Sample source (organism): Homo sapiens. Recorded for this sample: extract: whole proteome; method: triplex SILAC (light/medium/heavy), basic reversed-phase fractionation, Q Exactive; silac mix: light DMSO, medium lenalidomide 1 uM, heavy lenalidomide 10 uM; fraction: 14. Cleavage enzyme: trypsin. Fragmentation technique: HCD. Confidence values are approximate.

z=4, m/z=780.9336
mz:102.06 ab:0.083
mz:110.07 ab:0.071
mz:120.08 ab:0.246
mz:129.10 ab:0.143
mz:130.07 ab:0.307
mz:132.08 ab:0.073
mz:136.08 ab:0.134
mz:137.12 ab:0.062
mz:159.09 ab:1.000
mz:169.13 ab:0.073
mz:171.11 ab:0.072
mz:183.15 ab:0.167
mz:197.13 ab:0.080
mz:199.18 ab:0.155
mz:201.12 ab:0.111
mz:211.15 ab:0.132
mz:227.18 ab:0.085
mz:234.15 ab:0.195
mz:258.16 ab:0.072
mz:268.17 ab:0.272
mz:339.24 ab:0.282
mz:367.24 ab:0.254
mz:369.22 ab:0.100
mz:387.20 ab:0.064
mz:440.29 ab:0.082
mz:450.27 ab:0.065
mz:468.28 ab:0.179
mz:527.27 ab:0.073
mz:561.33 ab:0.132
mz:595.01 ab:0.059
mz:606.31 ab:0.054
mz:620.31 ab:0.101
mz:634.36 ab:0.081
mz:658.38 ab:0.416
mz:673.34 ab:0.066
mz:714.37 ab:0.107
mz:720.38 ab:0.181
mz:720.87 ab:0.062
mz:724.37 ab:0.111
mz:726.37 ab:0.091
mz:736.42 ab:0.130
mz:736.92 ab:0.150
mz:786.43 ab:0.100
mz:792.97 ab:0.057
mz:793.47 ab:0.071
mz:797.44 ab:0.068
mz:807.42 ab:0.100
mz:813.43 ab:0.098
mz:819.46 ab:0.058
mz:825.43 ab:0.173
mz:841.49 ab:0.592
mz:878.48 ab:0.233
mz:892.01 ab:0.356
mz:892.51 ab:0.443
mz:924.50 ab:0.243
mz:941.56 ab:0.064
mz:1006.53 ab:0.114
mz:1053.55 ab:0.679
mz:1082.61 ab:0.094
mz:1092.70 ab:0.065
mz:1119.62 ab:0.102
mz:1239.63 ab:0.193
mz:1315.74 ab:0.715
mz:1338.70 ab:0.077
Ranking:
#1 LISHMGSVVEWVTPLGVPVIQPYRLDSK (99%)
Modifications: none
Calculated monoisotopic mass: 3119.6842 Da
Cleavages seen: 14 of 27
Protein match: DNA-directed RNA polymerase, mitochondrial (POLRMT, O00411)
Location: 1060-1087
Species: Homo sapiens
Observed mass: 3119.705 Da
Residues the ladder does not order: S3-S7, P14-L15, G16-V17, P18-V19, P22-D26, S27-K28
Peak labels:
mz:102.06 ab:0.083 <imm E>
mz:110.07 ab:0.071 <imm H>
mz:120.08 ab:0.246 <unknown>
mz:129.10 ab:0.143 <y1-18>
mz:130.07 ab:0.307 <unknown>
mz:132.08 ab:0.073 <unknown>
mz:136.08 ab:0.134 <imm Y>
mz:137.12 ab:0.062 <unknown>
mz:159.09 ab:1.000 <imm W>
mz:169.13 ab:0.073 <internal VP-28>
mz:171.11 ab:0.072 <internal LG>
mz:183.15 ab:0.167 <internal PL-28>
mz:197.13 ab:0.080 <internal VP>
mz:199.18 ab:0.155 <a2>
mz:201.12 ab:0.111 <internal IS>
mz:211.15 ab:0.132 <internal PL>
mz:227.18 ab:0.085 <b2>
mz:234.15 ab:0.195 <y2>
mz:258.16 ab:0.072 <unknown>
mz:268.17 ab:0.272 <internal PLG>
mz:339.24 ab:0.282 <unknown>
mz:367.24 ab:0.254 <internal PLGV>
mz:369.22 ab:0.100 <internal TPLG>
mz:387.20 ab:0.064 <internal WVT>
mz:440.29 ab:0.082 <unknown>
mz:450.27 ab:0.065 <unknown>
mz:468.28 ab:0.179 <unknown>
mz:527.27 ab:0.073 <b10^2>
mz:561.33 ab:0.132 <y15^3>
mz:595.01 ab:0.059 <y16^3>
mz:606.31 ab:0.054 <unknown>
mz:620.31 ab:0.101 <b11^2>
mz:634.36 ab:0.081 <unknown>
mz:658.38 ab:0.416 <y11^2>
mz:673.34 ab:0.066 <unknown>
mz:714.37 ab:0.107 <unknown>
mz:720.38 ab:0.181 <b13^2>
mz:720.87 ab:0.062 <unknown>
mz:724.37 ab:0.111 <unknown>
mz:726.37 ab:0.091 <b7>
mz:736.42 ab:0.130 <y13^2>
mz:736.92 ab:0.150 <y13^2 isotope>
mz:786.43 ab:0.100 <unknown>
mz:792.97 ab:0.057 <unknown>
mz:793.47 ab:0.071 <unknown>
mz:797.44 ab:0.068 <a8>
mz:807.42 ab:0.100 <b8-18>
mz:813.43 ab:0.098 <unknown>
mz:819.46 ab:0.058 <unknown>
mz:825.43 ab:0.173 <b8>
mz:841.49 ab:0.592 <y15^2>
mz:878.48 ab:0.233 <y7>
mz:892.01 ab:0.356 <y16^2>
mz:892.51 ab:0.443 <y16^2 isotope>
mz:924.50 ab:0.243 <b9>
mz:941.56 ab:0.064 <unknown>
mz:1006.53 ab:0.114 <y8>
mz:1053.55 ab:0.679 <b10>
mz:1082.61 ab:0.094 <unknown>
mz:1092.70 ab:0.065 <unknown>
mz:1119.62 ab:0.102 <y9>
mz:1239.63 ab:0.193 <b11>
mz:1315.74 ab:0.715 <y11>
mz:1338.70 ab:0.077 <b12>